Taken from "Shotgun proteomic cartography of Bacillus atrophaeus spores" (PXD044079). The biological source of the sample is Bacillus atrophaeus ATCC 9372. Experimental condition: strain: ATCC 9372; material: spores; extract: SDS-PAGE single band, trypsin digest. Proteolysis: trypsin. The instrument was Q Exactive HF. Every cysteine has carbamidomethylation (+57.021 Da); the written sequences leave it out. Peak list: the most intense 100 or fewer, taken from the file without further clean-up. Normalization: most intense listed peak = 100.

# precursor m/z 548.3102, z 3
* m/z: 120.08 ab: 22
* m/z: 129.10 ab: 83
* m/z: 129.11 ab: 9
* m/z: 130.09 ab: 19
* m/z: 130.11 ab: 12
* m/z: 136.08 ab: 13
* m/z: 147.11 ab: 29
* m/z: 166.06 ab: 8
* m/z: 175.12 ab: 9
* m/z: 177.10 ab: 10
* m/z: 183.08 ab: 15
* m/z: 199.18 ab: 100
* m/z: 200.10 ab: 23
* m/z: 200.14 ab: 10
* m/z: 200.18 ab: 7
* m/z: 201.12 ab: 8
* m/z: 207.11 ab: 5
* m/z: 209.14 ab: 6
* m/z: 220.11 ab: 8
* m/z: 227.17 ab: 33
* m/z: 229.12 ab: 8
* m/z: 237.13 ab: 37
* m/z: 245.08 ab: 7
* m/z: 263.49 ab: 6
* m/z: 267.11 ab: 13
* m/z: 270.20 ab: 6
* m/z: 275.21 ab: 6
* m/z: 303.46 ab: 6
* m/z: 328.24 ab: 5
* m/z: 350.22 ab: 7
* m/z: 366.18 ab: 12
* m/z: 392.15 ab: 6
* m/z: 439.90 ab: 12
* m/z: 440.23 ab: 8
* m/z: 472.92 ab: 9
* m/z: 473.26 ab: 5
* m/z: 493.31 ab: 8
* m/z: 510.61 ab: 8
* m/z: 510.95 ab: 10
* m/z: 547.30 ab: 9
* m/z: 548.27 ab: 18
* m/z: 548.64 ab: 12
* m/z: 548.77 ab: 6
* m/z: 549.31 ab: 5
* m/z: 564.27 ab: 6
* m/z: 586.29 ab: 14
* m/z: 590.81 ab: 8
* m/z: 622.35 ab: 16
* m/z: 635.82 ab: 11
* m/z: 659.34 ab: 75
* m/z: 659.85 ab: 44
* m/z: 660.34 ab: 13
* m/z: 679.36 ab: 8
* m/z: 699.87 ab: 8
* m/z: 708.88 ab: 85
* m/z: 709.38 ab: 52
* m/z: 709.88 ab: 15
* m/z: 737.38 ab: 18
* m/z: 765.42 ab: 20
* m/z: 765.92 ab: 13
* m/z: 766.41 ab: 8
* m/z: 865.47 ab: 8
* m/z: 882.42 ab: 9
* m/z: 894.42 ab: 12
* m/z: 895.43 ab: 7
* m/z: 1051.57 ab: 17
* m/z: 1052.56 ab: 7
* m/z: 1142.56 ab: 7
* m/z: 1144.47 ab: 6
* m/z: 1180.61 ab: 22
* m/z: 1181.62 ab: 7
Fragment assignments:
y1+: 147.11
y2+: 275.21
y4+: 493.31
y5+: 622.35
y6+: 737.38
y7+: 865.47
y9+: 1051.57
y10+: 1180.61
y10++: 590.81
y11++: 659.34
y11+++: 439.90
y12++: 708.88
y12+++: 472.92
y13++: 765.42
y13+++: 510.61
b2+: 227.17
b6+: 679.36
y1-H2O+: 129.10
y1-NH3+: 130.09
y3-H2O+: 328.24
y12-H2O++: 699.87
a2+: 199.18
int(AK): 200.14
int(VH-CO): 209.14
int(VH): 237.13
int(DE): 245.08
int(HE): 267.11
int(IVH): 350.22
int(VHE): 366.18
int(DEF): 392.15
F immonium: 120.08
y1-H2O+ M+1: 130.11
a2+ M+1: 200.18
y11+++ M+1: 440.23
y13+++ M+1: 510.95
y11++ M+1: 659.85
y11++ M+2: 660.34
y12++ M+1: 709.38
y12++ M+2: 709.88
y13++ M+1: 765.92
y9+ M+1: 1052.56
y10+ M+1: 1181.62
Sequence: LIVHESVKDEFAKK - 0.99
Modified residues: none
Molecular formula: C75H123N19O22
Precursor error: -0.1 ppm
Share of listed intensity explained: 77%
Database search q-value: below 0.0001
Neutral mass: 1641.909 Da